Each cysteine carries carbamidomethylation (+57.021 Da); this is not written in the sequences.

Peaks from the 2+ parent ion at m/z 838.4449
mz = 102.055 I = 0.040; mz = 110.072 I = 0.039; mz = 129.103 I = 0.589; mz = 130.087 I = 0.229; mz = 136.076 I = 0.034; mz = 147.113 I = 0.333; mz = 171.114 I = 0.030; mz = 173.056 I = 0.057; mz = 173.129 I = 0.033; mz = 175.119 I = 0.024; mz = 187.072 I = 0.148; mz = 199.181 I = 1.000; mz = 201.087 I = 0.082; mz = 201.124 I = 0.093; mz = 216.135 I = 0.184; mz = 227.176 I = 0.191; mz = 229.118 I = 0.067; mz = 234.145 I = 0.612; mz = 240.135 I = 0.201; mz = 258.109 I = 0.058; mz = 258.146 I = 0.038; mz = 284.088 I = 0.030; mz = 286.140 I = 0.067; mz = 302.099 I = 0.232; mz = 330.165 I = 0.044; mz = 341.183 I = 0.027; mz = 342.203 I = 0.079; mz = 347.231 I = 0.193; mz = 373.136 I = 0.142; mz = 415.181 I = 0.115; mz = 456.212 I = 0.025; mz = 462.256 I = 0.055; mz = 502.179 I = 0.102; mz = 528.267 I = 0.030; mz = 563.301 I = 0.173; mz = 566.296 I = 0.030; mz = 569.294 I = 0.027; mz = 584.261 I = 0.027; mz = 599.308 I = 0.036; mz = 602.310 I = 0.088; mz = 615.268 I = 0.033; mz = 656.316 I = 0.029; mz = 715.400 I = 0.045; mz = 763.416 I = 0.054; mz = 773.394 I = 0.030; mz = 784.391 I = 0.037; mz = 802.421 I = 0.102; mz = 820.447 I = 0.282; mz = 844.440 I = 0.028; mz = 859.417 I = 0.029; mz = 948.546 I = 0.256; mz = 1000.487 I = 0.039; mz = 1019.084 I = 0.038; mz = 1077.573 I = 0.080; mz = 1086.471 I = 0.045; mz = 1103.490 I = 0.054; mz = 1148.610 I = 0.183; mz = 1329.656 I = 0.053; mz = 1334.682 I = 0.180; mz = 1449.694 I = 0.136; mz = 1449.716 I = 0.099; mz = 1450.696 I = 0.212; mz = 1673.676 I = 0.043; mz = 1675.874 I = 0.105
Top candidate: IIDGEAEKGSLTDLSK
Confidence in the match: almost certain, 99%
Other possibilities: n/a
Chemical formula: C71H122N18O28; Calculated mass: 1674.8676 Da; Precursor error: +4.6 ppm; Matched intensity: 86%; Cleavages seen: 13 of 15; Measured neutral mass: 1674.875 Da; Residues whose order the peaks leave open: G4-E5
Annotated peaks:
mz = 102.055 I = 0.040 id = imm E; mz = 110.072 I = 0.039 id = n/a; mz = 129.103 I = 0.589 id = y1-H2O; mz = 130.087 I = 0.229 id = y1-NH3; mz = 136.076 I = 0.034 id = n/a; mz = 147.113 I = 0.333 id = y1; mz = 171.114 I = 0.030 id = n/a; mz = 173.056 I = 0.057 id = internal DG; mz = 173.129 I = 0.033 id = internal SL-CO; mz = 175.119 I = 0.024 id = n/a; mz = 187.072 I = 0.148 id = internal GE; mz = 199.181 I = 1.000 id = a2; mz = 201.087 I = 0.082 id = internal EA; mz = 201.124 I = 0.093 id = internal SL; mz = 216.135 I = 0.184 id = y2-H2O; mz = 227.176 I = 0.191 id = b2; mz = 229.118 I = 0.067 id = internal ID; mz = 234.145 I = 0.612 id = y2; mz = 240.135 I = 0.201 id = internal EK-H2O; mz = 258.109 I = 0.058 id = internal GEA; mz = 258.146 I = 0.038 id = internal EK; mz = 284.088 I = 0.030 id = internal DGE-H2O; mz = 286.140 I = 0.067 id = internal IDG; mz = 302.099 I = 0.232 id = internal DGE; mz = 330.165 I = 0.044 id = internal LTD; mz = 341.183 I = 0.027 id = n/a; mz = 342.203 I = 0.079 id = b3; mz = 347.231 I = 0.193 id = y3; mz = 373.136 I = 0.142 id = internal DGEA; mz = 415.181 I = 0.115 id = internal IDGE; mz = 456.212 I = 0.025 id = n/a; mz = 462.256 I = 0.055 id = y4; mz = 502.179 I = 0.102 id = n/a; mz = 528.267 I = 0.030 id = b5; mz = 563.301 I = 0.173 id = y5; mz = 566.296 I = 0.030 id = y11-NH3²⁺; mz = 569.294 I = 0.027 id = n/a; mz = 584.261 I = 0.027 id = n/a; mz = 599.308 I = 0.036 id = b6; mz = 602.310 I = 0.088 id = n/a; mz = 615.268 I = 0.033 id = n/a; mz = 656.316 I = 0.029 id = b13-H2O²⁺; mz = 715.400 I = 0.045 id = n/a; mz = 763.416 I = 0.054 id = y7; mz = 773.394 I = 0.030 id = y15-NH3²⁺; mz = 784.391 I = 0.037 id = n/a; mz = 802.421 I = 0.102 id = y8-H2O; mz = 820.447 I = 0.282 id = y8; mz = 844.440 I = 0.028 id = n/a; mz = 859.417 I = 0.029 id = n/a; mz = 948.546 I = 0.256 id = y9; mz = 1000.487 I = 0.039 id = b10; mz = 1019.084 I = 0.038 id = n/a; mz = 1077.573 I = 0.080 id = y10; mz = 1086.471 I = 0.045 id = n/a; mz = 1103.490 I = 0.054 id = n/a; mz = 1148.610 I = 0.183 id = y11; mz = 1329.656 I = 0.053 id = b13; mz = 1334.682 I = 0.180 id = y13; mz = 1449.694 I = 0.136 id = n/a; mz = 1449.716 I = 0.099 id = y14; mz = 1450.696 I = 0.212 id = n/a; mz = 1673.676 I = 0.043 id = n/a; mz = 1675.874 I = 0.105 id = prec

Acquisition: Conditions of this sample: organism: Treponema sp. T19; material: cell pellet. The peptides result from digestion with trypsin. Instrument of acquisition: Q Exactive.